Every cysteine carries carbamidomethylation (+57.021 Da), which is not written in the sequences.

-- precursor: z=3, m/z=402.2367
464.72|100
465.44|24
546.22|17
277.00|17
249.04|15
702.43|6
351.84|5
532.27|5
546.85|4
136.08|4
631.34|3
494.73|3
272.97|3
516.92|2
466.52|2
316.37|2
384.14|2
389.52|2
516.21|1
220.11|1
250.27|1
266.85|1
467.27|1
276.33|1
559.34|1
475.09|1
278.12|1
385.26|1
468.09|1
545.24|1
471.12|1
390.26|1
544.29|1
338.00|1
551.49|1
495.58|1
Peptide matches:
* LYLLAVGHYR (99%)
Modified residues: none; Chemical formula: C58H89N15O13; Theoretical neutral mass: 1203.6764 Da; Precursor mass error: +9.8 ppm; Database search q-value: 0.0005; Measured neutral mass: 1203.688 Da; Residues whose order the peaks leave open: G7-R10
Peaks accounted for: immonium Y 136.08 | a_2 249.04 | b_2 277.00 | y_6++ 351.84 | y_8++ 464.72 | y_4 532.27 | y_9++ 546.22 | y_5 631.34 | y_6 702.43

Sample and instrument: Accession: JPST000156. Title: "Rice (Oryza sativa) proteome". Sample source (organism): Oryza sativa. Experimental condition: material: undifferentiated cultured cells; extract: tryptic digest; fraction: IEF fraction 5. The digesting enzyme was trypsin. Acquisition was done on LTQ Orbitrap. Low-resolution MS/MS; allow 0.5 m/z on fragment masses.